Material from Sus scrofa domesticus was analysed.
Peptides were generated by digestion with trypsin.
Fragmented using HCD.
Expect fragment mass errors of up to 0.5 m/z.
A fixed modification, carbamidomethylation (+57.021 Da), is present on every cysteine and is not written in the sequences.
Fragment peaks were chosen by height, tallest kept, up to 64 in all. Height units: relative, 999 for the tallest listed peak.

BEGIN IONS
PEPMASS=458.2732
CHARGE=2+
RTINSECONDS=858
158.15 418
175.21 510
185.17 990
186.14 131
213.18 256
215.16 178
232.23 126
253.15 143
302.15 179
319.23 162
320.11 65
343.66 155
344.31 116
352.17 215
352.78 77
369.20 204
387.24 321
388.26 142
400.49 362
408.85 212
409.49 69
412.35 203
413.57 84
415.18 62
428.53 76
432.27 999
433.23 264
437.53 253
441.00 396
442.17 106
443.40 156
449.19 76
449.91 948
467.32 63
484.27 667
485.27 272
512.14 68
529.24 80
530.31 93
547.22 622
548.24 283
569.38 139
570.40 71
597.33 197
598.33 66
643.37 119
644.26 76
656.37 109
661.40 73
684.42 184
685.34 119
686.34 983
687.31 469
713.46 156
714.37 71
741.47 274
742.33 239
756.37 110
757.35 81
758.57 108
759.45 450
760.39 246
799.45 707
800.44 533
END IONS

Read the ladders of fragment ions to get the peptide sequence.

The uncharged mass of the precursor at m/z 458.2732 (2+) is 914.532 Da.

y series read C-terminus first; origin at water plus a proton (19.018):
y1 175.21: +156.19 = R
y2 232.23: +57.02 = G
y3 319.23: +87.00 = S
y4 432.27: +113.04 = L/I
y5 547.22: +114.95 = D
How far from the last y ion to MH+? 368.32 = a gap, not read here

b series, N-terminal residue first, counted from a proton (1.007):
b2 213.18: +212.17 = possibly D + P, or L/I + V (order not shown)
b3 369.20: +156.02 = R
b4 484.27: +115.07 = D
b5 597.33: +113.06 = L/I
b6 684.42: +87.09 = S
b7 741.47: +57.05 = G
From the final b ion to the whole peptide (MH+ minus water): 156.06 = R

Combined: <212.17>RDLSGR. These steps give only the mass of each gap. Each L may be isoleucine.

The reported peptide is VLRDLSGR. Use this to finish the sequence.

VL accounts for the 212.17 gap (calc. 212.152).
The peptide's calculated mass is 914.530 Da.

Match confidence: secure, 99%
Peak labels: 175.21 (y1) | 232.23 (y2) | 319.23 (y3) | 432.27 (y4) | 547.22 (y5) | 408.85 (y7 2+) | 213.18 (b2) | 369.20 (b3) | 484.27 (b4) | 597.33 (b5) | 684.42 (b6) | 741.47 (b7) | 158.15 (y1-NH3) | 215.16 (y2-NH3) | 302.15 (y3-NH3) | 415.18 (y4-NH3) | 529.24 (y5-H2O) | 530.31 (y5-NH3) | 467.32 (b4-NH3) | 185.17 (a2) | 569.38 (a5) | 656.37 (a6) | 713.46 (a7) | 352.17 (b3-NH3 or y6 2+) | 449.19 (precursor-H2O 2+) | 433.23 (y4 iso1) | 485.27 (b4 iso1) | 548.24 (y5 iso1) | 598.33 (b5 iso1)